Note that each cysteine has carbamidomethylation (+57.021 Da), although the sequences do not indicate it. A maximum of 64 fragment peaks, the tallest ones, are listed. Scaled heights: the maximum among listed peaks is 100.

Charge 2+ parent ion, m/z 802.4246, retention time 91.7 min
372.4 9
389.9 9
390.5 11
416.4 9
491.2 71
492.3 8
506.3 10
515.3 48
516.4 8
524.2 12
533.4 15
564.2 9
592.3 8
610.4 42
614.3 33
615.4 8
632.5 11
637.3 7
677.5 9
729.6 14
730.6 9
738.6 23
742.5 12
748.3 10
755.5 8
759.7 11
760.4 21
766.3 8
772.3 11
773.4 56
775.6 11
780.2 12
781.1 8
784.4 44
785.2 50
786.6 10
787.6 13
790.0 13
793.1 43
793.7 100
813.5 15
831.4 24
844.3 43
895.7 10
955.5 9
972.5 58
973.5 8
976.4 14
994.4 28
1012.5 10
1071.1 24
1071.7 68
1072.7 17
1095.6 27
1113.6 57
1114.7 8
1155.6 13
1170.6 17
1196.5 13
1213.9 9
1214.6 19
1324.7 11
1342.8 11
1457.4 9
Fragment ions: 515.3 -> b(6)-H2O, 516.4 -> b(6)-H2O 13C, 533.4 -> b(6), 592.3 -> y(5)-H2O, 610.4 -> y(5), 614.3 -> b(7)-H2O, 615.4 -> b(7)-H2O 13C, 632.5 -> b(7), 738.6 -> y(13)^2+, 760.4 -> b(8), 773.4 -> y(6), 793.7 -> prec-H2O^2+, 813.5 -> b(9)-H2O, 831.4 -> b(9), 844.3 -> y(7), 955.5 -> y(8)-NH3, 972.5 -> y(8), 973.5 -> y(8) 13C, 976.4 -> b(10)-H2O, 994.4 -> b(10), 1071.7 -> y(9), 1072.7 -> y(9) 13C, 1170.6 -> y(10)
Top candidate: GAFGTVVQAYLTQDK[Label:13C(6)] [98%]
Monoisotopic mass: 1602.8349 Da | Precursor mass error: -0.2 ppm | Matched intensity: 50% | Cleavages seen: 7 of 14 | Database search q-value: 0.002

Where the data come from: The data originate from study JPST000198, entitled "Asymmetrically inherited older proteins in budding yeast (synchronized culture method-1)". Sample: Saccharomyces cerevisiae. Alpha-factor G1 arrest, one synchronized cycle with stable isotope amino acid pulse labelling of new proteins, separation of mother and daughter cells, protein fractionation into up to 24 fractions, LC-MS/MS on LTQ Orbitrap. The sample: material: daughter cells; treatment: alpha-factor synchronization; time: one cell cycle after G1 release; fraction: fraction 11. The digest was prepared with trypsin. Source instrument: LTQ Orbitrap. Fragment tolerance: 0.5 m/z.